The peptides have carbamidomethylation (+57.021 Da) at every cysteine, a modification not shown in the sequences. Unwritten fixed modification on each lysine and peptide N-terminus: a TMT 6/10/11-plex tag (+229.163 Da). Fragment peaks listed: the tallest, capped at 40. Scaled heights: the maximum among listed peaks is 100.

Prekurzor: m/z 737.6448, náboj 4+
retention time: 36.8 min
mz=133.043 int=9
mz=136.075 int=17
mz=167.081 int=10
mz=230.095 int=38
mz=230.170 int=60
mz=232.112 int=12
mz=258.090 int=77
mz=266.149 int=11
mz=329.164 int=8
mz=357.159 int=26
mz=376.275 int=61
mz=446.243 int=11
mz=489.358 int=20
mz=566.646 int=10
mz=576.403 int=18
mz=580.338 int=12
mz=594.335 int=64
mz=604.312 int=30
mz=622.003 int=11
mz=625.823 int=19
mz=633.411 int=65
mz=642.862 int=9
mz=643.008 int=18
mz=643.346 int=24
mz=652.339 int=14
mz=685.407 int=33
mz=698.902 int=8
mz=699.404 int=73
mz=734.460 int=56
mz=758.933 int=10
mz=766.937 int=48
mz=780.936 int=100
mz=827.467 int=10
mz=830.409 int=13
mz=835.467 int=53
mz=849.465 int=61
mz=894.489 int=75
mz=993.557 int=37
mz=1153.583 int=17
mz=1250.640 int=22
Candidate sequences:
#1 SEGTPEKPLYHPCVCTGSIK, 0.99
Modified residues: only the fixed ones
Error: -1.7 ppm
Intensity explained: 80%
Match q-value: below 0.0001
Stretches of unproven order: S1-E2, G3-T4, P5-E6, G17-S18
Ions assigned: y1 at 376.275, y2 at 489.358, y4 at 633.411, y5 at 734.460, y6 at 894.489, y7 at 993.557, y8 at 1153.583, y9 at 1250.640, y9++ at 625.823, b2 at 446.243, b4 at 604.312, b6 at 830.409, b7++ at 594.335, b8++ at 642.862, b9++ at 699.404, b10++ at 780.936, b11++ at 849.465, b11+++ at 566.646, b13+++ at 652.339, int(PC-CO) at 230.095, int(PC) at 258.090, int(PCV) at 357.159, int(TPEK) at 685.407, Imm-C(cam) at 133.043, Imm-Y at 136.075, intact tag at 230.170

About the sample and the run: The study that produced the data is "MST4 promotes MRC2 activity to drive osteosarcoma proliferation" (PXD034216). The sample originates from Homo sapiens. Experimental condition: strain: SaOS-2; material: osteosarcoma cells; tmt mix: MST4 overexpression and empty vector control, three replicates each. Digestion of the proteins employed trypsin. The instrument was Orbitrap Fusion, and the fragmentation method was HCD.